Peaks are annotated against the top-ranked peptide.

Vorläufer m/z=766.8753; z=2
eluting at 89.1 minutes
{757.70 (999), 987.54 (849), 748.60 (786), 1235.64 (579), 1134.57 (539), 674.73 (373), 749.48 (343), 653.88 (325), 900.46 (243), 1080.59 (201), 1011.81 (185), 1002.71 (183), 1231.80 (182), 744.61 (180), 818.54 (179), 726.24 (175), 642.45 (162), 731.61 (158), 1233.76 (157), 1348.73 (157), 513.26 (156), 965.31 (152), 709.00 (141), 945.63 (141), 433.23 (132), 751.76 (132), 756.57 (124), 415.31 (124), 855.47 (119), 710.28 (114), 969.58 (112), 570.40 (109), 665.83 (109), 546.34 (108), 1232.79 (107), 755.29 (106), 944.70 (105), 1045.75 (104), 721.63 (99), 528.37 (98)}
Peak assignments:
513.26 y4
642.45 y5
900.46 y7
987.54 y8
1134.57 y9
1235.64 y10
674.73 y11++
546.34 b5
1233.76 b11
969.58 y8-H2O
528.37 b5-H2O
1348.73 y11 or b12
757.70 precursor-H2O++
Sequences that fit:
* IAITFSEEENVDR[Label:13C(6)15N(4)] (firm)
Chemical formula: C59[13C]6H103N13[15N]4O25
Calculated monoisotopic mass: 1531.7394 Da
Share of listed intensity explained: 48%
Cleavages seen: 8 of 12
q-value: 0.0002
Neutral mass: 1531.736 Da
Order not shown by the fragments: I1-A2, N10-V11, D12-R13

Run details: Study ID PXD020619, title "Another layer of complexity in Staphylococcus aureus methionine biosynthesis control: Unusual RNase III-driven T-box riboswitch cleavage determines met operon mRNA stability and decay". The sample was taken from Staphylococcus aureus subsp. aureus str. Newman. Digestion: trypsin. Spectra were acquired by CID fragmentation. MS2 resolution: low (0.5 m/z tolerance).